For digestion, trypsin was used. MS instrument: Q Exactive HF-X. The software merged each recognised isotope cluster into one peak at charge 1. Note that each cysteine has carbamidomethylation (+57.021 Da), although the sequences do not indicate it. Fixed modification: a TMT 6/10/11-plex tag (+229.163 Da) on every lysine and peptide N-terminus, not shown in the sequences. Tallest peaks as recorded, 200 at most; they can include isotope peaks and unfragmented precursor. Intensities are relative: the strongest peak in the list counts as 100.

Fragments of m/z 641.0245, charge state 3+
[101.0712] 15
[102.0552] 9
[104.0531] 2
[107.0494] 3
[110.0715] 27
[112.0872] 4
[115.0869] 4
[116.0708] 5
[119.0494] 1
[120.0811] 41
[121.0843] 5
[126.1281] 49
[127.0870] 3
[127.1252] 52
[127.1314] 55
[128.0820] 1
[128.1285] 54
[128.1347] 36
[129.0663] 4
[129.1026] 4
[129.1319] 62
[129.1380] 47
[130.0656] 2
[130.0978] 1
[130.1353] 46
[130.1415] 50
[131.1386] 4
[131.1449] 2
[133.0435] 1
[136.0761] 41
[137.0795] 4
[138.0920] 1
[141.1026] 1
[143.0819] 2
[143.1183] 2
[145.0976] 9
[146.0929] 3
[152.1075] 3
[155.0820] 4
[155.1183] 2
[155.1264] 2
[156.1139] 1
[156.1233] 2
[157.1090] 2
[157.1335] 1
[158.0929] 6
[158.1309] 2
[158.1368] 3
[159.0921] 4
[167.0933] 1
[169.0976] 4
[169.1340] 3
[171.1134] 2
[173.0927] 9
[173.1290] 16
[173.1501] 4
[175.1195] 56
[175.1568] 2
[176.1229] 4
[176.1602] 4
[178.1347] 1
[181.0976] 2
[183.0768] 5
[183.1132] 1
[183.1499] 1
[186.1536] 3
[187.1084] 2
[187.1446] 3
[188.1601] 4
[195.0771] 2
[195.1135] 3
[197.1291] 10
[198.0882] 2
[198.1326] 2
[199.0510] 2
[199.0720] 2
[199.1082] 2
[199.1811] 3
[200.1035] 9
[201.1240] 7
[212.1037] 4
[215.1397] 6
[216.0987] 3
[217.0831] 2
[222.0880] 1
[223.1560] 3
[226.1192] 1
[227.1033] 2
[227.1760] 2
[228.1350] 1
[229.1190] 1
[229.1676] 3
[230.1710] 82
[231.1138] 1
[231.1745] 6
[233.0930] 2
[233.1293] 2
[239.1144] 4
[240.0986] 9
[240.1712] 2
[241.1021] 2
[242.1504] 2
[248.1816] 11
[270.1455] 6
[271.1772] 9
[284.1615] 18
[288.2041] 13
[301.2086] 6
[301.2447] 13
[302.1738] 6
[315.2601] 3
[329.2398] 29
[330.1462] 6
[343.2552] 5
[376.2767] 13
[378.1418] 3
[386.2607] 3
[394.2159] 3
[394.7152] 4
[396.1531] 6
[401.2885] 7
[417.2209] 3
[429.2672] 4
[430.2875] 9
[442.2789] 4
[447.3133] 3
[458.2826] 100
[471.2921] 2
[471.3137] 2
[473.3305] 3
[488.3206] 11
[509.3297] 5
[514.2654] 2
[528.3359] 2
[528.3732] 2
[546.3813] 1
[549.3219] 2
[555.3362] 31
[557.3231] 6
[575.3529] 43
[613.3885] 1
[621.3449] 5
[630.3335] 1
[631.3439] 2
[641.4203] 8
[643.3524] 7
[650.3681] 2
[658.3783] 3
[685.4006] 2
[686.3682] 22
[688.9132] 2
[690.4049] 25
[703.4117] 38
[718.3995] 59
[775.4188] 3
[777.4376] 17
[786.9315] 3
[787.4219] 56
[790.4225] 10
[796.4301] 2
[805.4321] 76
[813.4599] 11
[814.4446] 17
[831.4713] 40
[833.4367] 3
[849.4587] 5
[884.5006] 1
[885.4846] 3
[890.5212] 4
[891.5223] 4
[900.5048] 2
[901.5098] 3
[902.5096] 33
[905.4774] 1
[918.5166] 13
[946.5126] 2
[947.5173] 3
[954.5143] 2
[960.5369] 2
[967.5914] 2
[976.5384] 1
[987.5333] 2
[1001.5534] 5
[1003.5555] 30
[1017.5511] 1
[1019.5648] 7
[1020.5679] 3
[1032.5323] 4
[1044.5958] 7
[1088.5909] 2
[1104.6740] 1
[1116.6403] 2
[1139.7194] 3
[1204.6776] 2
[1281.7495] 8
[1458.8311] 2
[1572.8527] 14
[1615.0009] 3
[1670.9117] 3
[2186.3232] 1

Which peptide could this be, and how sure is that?
VEPYSLTAQQSSLIR
Conf.: 0.99

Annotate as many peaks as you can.
Q immonium 101.0712
E immonium 102.0552
R-NH3 immonium 112.0872
reporter 126.1281
reporter 127.1252
reporter 127.1314
reporter 128.1285
reporter 128.1347
reporter 129.1319
reporter 129.1380
reporter 130.1353
reporter 130.1415
reporter 131.1386
reporter 131.1449
Y immonium 136.0761
Y immonium M+1 137.0795
internal-TA-CO 145.0976
internal-TA-H2O 155.0820
y1-H2O 157.1090
y1-NH3 158.0929
internal-TA 173.0927
internal-SL-CO 173.1290
y1 175.1195
y1 M+1 176.1229
internal-SL-H2O 183.1132
internal-LT-CO 187.1446
internal-LT-H2O 197.1291
internal-QS-H2O 198.0882
internal-LT-H2O M+1 198.1326
internal-EP-CO 199.1082
internal-LI-CO 199.1811
internal-AQ 200.1035
internal-SL 201.1240
internal-LT 215.1397
internal-QS 216.0987
internal-EP 227.1033
internal-LI 227.1760
tag ion 230.1710
tag ion M+1 231.1745
y2-NH3 271.1772
internal-SLT-H2O 284.1615
y2 288.2041
a1 301.2447
internal-SLT 302.1738
b1 329.2398
y3 401.2885
a2 430.2875
b2 458.2826
y4-NH3 471.2921
y4 488.3206
b3 555.3362
y5 575.3529
y6-H2O 685.4006
a4 690.4049
y6 703.4117
b4 718.3995
a5 777.4376
b5-H2O 787.4219
b5 805.4321
y7-H2O 813.4599
y7-NH3 814.4446
y7 831.4713
y8-H2O 884.5006
y8-NH3 885.4846
a6 890.5212
a6 M+1 891.5223
b6-H2O 900.5048
y8 902.5096
b6 918.5166
b7-H2O 1001.5534
y9 1003.5555
b7 1019.5648
b7 M+1 1020.5679
y10 1116.6403

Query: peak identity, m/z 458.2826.
The peak at m/z 458.2826 is the ion b2, which here means the first 2 residues (VE), charge 1+.

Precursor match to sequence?
We calculate m/z 641.0246, so the error is -0.1 ppm.

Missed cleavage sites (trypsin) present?
Missed cleavages: none.

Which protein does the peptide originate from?
E3 ubiquitin-protein ligase UHRF1 (UHRF1, Q96T88), residues 671 to 685.